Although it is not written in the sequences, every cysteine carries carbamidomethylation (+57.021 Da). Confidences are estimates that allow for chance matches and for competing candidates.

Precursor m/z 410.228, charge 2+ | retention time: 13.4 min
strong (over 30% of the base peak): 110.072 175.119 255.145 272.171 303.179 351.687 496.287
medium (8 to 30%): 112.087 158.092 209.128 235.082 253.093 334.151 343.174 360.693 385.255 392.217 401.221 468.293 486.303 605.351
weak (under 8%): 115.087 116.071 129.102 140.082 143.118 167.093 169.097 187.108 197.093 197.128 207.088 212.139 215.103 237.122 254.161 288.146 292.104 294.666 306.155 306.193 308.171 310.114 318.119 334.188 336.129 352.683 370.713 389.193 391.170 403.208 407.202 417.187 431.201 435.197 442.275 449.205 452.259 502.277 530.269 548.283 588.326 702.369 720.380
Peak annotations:
* 110.07 = Imm-H
* 112.09 = Imm-R-NH3
* 158.09 = y1-NH3
* 169.10 = b2
* 175.12 = y1
* 254.16 = y2-H2O
* 255.15 = y2-NH3
* 272.17 = y2
* 385.26 = y3
* 401.22 = precursor-H2O(2+)
* 407.20 = a4
* 417.19 = b4-H2O
* 435.20 = b4
* 530.27 = b5-H2O
* 548.28 = b5
Putative peptide: APEHIPR (40%) / APEHLPR (40%) / something else (20%)
I/L variants: identical fragment masses.

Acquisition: The protein sample was treated with trypsin for digestion. Instrument used: Q Exactive HF. Fragmentation used: HCD.